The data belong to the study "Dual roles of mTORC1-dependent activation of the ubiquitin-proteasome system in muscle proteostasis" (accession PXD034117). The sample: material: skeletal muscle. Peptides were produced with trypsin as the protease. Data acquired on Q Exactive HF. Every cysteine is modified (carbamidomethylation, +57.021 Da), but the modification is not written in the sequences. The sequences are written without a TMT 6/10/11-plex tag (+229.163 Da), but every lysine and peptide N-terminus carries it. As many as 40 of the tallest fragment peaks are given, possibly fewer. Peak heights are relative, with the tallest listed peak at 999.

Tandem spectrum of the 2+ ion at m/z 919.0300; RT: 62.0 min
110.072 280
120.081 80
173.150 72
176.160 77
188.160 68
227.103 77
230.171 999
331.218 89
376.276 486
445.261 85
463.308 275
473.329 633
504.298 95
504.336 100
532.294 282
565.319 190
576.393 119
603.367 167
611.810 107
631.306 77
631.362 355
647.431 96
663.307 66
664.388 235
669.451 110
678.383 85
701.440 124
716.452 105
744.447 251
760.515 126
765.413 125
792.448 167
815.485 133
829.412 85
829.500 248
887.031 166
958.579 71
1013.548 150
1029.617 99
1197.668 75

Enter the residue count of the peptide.
Residue count: 13.

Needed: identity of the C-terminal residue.
Lysine, i.e. K.

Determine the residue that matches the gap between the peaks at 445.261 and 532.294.
Spacing 87.033 -> serine (S), residue mass 87.032.

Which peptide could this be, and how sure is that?
1. TNSVIAM[Oxidation]DLAISK, probability 99%

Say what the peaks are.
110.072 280 none
120.081 80 none
173.150 72 none
176.160 77 none
188.160 68 none
227.103 77 none
230.171 999 intact tag
331.218 89 b1
376.276 486 y1
445.261 85 b2
463.308 275 y2
473.329 633 none
504.298 95 a3
504.336 100 none
532.294 282 b3
565.319 190 none
576.393 119 y3
603.367 167 a4
611.810 107 none
631.306 77 none
631.362 355 b4
647.431 96 y4
663.307 66 none
664.388 235 none
669.451 110 none
678.383 85 none
701.440 124 none
716.452 105 a5
744.447 251 b5
760.515 126 y5
765.413 125 none
792.448 167 none
815.485 133 b6
829.412 85 none
829.500 248 none
887.031 166 precursor-CH4SO^2
958.579 71 y7-CH4SO
1013.548 150 b8-CH4SO
1029.617 99 y8-CH4SO
1197.668 75 b10-CH4SO

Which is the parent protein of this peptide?
Nidogen-1 (Nid1, P10493), residues 1168 to 1180.